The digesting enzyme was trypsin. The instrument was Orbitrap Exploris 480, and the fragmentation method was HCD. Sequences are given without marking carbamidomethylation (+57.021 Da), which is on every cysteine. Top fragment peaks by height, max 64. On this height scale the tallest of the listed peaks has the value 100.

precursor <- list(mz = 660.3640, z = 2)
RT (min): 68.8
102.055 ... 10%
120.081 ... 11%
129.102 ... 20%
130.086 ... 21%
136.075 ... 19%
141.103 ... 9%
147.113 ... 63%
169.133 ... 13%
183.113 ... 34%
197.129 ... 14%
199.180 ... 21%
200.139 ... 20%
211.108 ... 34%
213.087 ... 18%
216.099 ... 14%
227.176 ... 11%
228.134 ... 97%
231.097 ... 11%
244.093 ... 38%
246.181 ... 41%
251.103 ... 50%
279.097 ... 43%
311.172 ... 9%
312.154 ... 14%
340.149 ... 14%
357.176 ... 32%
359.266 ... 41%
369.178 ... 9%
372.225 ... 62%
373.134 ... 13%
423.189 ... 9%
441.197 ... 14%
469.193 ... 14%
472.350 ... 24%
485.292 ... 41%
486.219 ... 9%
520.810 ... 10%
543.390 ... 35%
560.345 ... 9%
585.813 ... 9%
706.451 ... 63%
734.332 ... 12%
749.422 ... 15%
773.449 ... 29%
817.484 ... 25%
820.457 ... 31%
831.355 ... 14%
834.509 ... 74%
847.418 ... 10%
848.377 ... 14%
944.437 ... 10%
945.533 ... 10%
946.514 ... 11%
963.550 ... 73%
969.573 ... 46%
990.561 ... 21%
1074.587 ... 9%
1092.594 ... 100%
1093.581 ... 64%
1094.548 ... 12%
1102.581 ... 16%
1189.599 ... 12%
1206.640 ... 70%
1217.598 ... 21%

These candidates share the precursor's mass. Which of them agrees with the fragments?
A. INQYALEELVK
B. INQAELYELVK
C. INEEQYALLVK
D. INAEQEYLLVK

Option C: INEEQYALLVK.

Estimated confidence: 99%
Annotated peaks: 102.055 (Imm-E), 129.102 (y1-H2O), 130.086 (y1-NH3), 136.075 (Imm-Y), 147.113 (y1), 199.180 (int(LL-CO)), 200.139 (a2), 211.108 (b2-NH3), 216.099 (int(NE-CO)), 227.176 (int(LL)), 228.134 (b2), 244.093 (int(NE)), 246.181 (y2), 340.149 (b3-NH3), 357.176 (b3), 359.266 (y3), 373.134 (int(NEE)), 469.193 (b4-NH3), 472.350 (y4), 486.219 (b4), 543.390 (y5), 706.451 (y6), 817.484 (y7-NH3), 831.355 (b7-NH3), 834.509 (y7), 848.377 (b7), 944.437 (b8-NH3), 945.533 (y8-H2O), 963.550 (y8), 1074.587 (y9-H2O), 1092.594 (y9), 1206.640 (y10)